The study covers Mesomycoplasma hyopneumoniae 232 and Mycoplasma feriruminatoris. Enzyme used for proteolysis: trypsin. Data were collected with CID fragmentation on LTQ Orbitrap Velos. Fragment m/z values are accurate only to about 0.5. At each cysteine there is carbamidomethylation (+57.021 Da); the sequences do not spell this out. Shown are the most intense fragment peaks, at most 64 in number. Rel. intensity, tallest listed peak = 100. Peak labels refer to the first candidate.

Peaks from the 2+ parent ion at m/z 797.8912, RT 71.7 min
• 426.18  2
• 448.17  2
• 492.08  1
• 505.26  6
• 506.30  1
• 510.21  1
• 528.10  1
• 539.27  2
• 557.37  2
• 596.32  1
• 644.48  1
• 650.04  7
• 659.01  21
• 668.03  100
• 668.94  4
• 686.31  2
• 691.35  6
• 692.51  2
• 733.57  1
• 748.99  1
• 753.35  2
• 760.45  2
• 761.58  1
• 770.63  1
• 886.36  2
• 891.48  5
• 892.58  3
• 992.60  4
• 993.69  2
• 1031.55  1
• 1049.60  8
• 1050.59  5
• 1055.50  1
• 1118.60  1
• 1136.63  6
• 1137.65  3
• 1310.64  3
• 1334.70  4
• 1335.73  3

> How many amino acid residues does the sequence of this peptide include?
Residues: 15.

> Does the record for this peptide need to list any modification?
No.

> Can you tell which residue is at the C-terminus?
Lysine, written K.

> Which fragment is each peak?
448.17 y4, 505.26 y5, 691.35 y6, 891.48 y8, 992.60 y9, 1049.60 y10, 1136.63 y11, 1334.70 y13, 668.03 y13 2+, 659.01 y13-H2O 2+, 686.31 b7-H2O, 886.36 b9-H2O, 506.30 y5 M+1, 692.51 y6 M+1, 892.58 y8 M+1, 993.69 y9 M+1, 1050.59 y10 M+1, 1137.65 y11 M+1

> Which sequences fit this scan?
EMPTSGTISWGSTIK (0.99)

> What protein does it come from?
ABC transporter ATP binding protein (mhp171, Q601N1, Mesomycoplasma hyopneumoniae), residues 371 to 385.

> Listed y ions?
y4, y5, y6, y8, y9, y10, y11 and y13.

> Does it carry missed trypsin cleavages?
Missed cleavages: none.